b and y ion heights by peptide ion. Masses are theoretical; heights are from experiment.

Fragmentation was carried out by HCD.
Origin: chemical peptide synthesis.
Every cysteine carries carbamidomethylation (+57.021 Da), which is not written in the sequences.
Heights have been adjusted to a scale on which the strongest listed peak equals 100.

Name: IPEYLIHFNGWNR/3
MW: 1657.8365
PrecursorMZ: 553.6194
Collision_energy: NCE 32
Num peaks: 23
175.119 18 y1
211.144 11 b2
289.162 7 y2
340.187 4 b3
397.191 3 y6^2
433.742 2 b7^2
465.720 67 y7^2
503.250 53 b4
522.262 30 y8^2
532.263 31 y4
564.298 1 b9^2
578.804 19 y9^2
616.334 28 b5
646.306 62 y5
660.336 100 y10^2
724.857 83 y11^2
729.418 3 b6
773.383 94 y12^2
793.374 93 y6
930.433 91 y7
1043.517 33 y8
1156.601 10 y9
1319.664 5 y10

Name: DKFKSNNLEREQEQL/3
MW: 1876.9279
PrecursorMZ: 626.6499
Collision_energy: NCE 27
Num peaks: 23
132.102 26 y1
244.129 11 b2
260.160 9 y2
360.687 1 b6^2
389.203 1 y3
391.198 7 b3
417.709 6 b7^2
474.251 5 b8^2
519.293 4 b4
538.772 2 b9^2
606.325 3 b5
616.823 6 b10^2
681.344 8 b11^2
720.367 2 b6
744.376 3 y12^2
745.373 32 b12^2
802.405 5 y6
809.895 100 b13^2
817.910 11 y13^2
834.410 4 b7
873.924 56 b14^2
931.448 8 y7
1044.532 2 y8

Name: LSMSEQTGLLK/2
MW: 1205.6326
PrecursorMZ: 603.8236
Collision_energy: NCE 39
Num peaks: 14
147.113 29 y1
201.123 64 b2
260.197 35 y2
332.164 1 b3
373.281 13 y3
419.196 1 b4
430.302 49 y4
531.350 50 y5
659.409 27 y6
788.451 29 y7
834.366 4 b8
875.483 100 y8
1006.524 33 y9
1093.556 39 y10

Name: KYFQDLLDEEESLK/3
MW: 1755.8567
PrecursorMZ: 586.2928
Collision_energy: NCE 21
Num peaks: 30
147.113 3 y1
260.197 1 y2
284.150 1 b4^2
292.166 1 b2
341.663 7 b5^2
347.229 4 y3
367.682 1 y6^2
398.205 13 b6^2
425.195 13 y7^2
439.234 3 b3
454.747 7 b7^2
476.271 8 y4
481.737 18 y8^2
512.261 4 b8^2
538.280 1 y9^2
567.293 4 b4
576.782 2 b9^2
605.314 17 y5
659.822 1 y11^2
682.320 46 b5
733.357 1 y12^2
734.357 24 y6
749.341 1 b12^2
795.404 79 b6
805.883 3 b13^2
849.384 100 y7
908.488 16 b7
962.468 29 y8
1023.515 6 b8
1152.557 1 b9

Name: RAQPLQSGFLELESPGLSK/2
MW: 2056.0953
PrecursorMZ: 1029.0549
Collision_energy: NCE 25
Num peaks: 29
147.113 8 y1
234.145 17 y2
347.229 8 y3
356.204 8 b3
501.303 100 y5
566.341 10 b5
588.335 47 y6
614.328 16 b11^2
670.870 5 b12^2
694.399 9 b6
717.378 10 y7
735.391 9 b13^2
778.907 7 b14^2
827.433 5 b15^2
830.462 14 y8
855.944 4 b16^2
956.002 8 b18^2
959.504 6 y9
985.521 10 b9
1072.589 6 y10
1098.605 11 b10
1227.648 33 b11
1340.732 10 b12
1469.775 58 b13
1556.807 78 b14
1701.906 5 y16
1710.881 6 b16
1823.965 10 b17
1910.997 4 b18

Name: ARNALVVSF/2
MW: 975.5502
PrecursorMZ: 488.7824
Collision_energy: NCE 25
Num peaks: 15
166.086 35 y1
207.116 4 b4^2
228.146 1 b2
253.118 79 y2
263.658 1 b5^2
313.193 6 b6^2
352.187 8 y3
362.727 6 b7^2
406.243 8 b8^2
413.226 1 b4
451.255 1 y4
526.310 15 b5
625.378 73 b6
724.446 100 b7
811.478 29 b8

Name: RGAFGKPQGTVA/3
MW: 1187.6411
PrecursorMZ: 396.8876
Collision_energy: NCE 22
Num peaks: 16
189.123 12 y2
285.167 8 b3
309.180 1 b6^2
350.703 1 y7^2
421.735 6 b8^2
432.235 10 b4
450.246 17 b9^2
489.257 7 b5
500.770 93 b10^2
550.304 100 b11^2
572.304 1 y6
617.352 10 b6
700.399 2 y7
757.420 1 y8
842.463 2 b8
899.485 1 b9

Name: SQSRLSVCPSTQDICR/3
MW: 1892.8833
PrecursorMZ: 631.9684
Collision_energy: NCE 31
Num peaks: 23
175.119 22 y1
216.098 21 b2
230.119 3 b4^2
330.177 9 b6^2
335.150 14 y2
379.711 4 b7^2
448.234 42 y3
459.231 10 b4
459.727 4 b8^2
488.729 24 y8^2
563.261 32 y4
568.745 6 y9^2
572.315 8 b5
659.347 35 b6
691.319 38 y5
758.416 100 b7
780.378 2 b14^2
792.367 41 y6
839.904 2 y14^2
879.399 35 y7
918.446 42 b8
976.452 82 y8
1136.482 3 y9

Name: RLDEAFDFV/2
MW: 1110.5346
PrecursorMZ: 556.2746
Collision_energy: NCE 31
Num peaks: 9
118.086 10 y1
265.155 12 y2
380.182 1 y3
385.219 5 b3
514.262 6 b4
585.299 23 b5
732.367 13 b6
847.394 100 b7
994.463 14 b8

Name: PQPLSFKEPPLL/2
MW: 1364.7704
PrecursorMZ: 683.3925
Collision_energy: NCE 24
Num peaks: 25
132.102 1 y1
226.119 100 b2
245.186 1 y2
323.171 1 b3
342.239 2 y3
436.255 4 b4
439.292 20 y4
512.777 1 b9^2
523.287 2 b5
561.303 2 b10^2
568.334 1 y5
570.837 25 y10^2
617.845 9 b11^2
634.866 3 y11^2
670.356 1 b6
696.429 2 y6
798.451 1 b7
843.497 3 y7
927.493 5 b8
930.529 6 y8
1024.546 1 b9
1043.614 2 y9
1140.666 72 y10
1234.683 1 b11
1268.725 1 y11

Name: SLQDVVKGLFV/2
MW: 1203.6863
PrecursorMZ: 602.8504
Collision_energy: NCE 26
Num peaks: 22
118.086 27 y1
201.123 51 b2
265.155 85 y2
329.182 20 b3
414.235 2 b8^2
435.260 5 y4
444.209 25 b4
470.777 5 b9^2
502.792 65 y9^2
543.277 27 b5
544.311 6 b10^2
559.334 6 y10^2
563.355 38 y5
642.346 18 b6
662.424 76 y6
761.492 29 y7
770.441 3 b7
827.462 18 b8
876.519 95 y8
940.546 100 b9
1004.578 50 y9
1087.615 30 b10

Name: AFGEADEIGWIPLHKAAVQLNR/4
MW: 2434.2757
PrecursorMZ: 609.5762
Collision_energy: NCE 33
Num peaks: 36
175.119 3 y1
219.113 15 b2
276.134 6 b3
289.162 2 y2
315.190 1 y5^2
402.246 4 y3
405.177 4 b4
416.251 12 y11^3
450.275 3 y8^2
453.945 1 y12^3
476.214 1 b5
518.804 25 y9^2
530.305 6 y4
534.979 1 y14^3
572.674 1 y15^3
575.346 5 y10^2
591.241 2 b6
623.873 100 y11^2
629.373 4 y5
680.415 18 y12^2
700.410 7 y6
720.284 4 b7
739.731 1 y20^3
771.447 16 y7
773.454 8 y13^2
801.965 41 y14^2
858.507 9 y15^2
890.389 3 b9
899.542 10 y8
923.028 3 y16^2
980.542 4 y17^2
1016.060 4 y18^2
1036.601 4 y9
1076.468 2 b10
1149.685 1 y10
1246.738 11 y11